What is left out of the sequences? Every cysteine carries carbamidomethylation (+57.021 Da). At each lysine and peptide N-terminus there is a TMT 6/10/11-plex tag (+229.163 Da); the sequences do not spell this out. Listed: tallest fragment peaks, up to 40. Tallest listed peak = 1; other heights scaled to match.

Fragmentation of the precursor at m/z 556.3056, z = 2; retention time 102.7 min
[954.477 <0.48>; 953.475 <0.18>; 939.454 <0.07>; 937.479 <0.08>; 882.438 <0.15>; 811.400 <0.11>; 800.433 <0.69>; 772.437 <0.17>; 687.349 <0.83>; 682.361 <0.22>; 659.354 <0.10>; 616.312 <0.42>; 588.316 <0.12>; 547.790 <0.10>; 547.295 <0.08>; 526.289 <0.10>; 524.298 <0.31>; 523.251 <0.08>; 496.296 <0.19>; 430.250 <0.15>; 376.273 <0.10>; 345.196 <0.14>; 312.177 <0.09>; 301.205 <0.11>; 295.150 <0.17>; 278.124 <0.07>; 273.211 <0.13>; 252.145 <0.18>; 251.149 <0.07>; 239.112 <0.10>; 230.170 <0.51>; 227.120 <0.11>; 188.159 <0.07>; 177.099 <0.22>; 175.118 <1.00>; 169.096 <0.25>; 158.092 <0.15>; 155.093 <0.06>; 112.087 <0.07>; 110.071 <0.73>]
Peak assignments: imm. H = 110.071; imm. R-NH3 = 112.087; y1-NH3 = 158.092; y1 = 175.118; intact tag = 230.170; int LH = 251.149; a1 = 273.211; y2-NH3 = 295.150; b1 = 301.205; y2 = 312.177; b2 = 430.250; y4 = 496.296; prec-H2O(2+) = 547.295; prec-NH3(2+) = 547.790; a4 = 588.316; b4 = 616.312; a5 = 659.354; y6 = 682.361; b5 = 687.349; a6 = 772.437; b6 = 800.433; y7 = 811.400
Candidate sequences:
1. AEGEALHR - 99%
PTMs: only the fixed ones
Formula: C44[13C]4H79N14[15N]O15
Theoretical neutral mass: 1110.5985 Da
Error: -1.6 ppm
Intensity explained: 69%

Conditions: Species of origin: Chlamydomonas reinhardtii. Sample details: method: TMT 6-plex, Q Exactive Plus. The enzyme used for digestion was trypsin. Fragment ions were generated by HCD.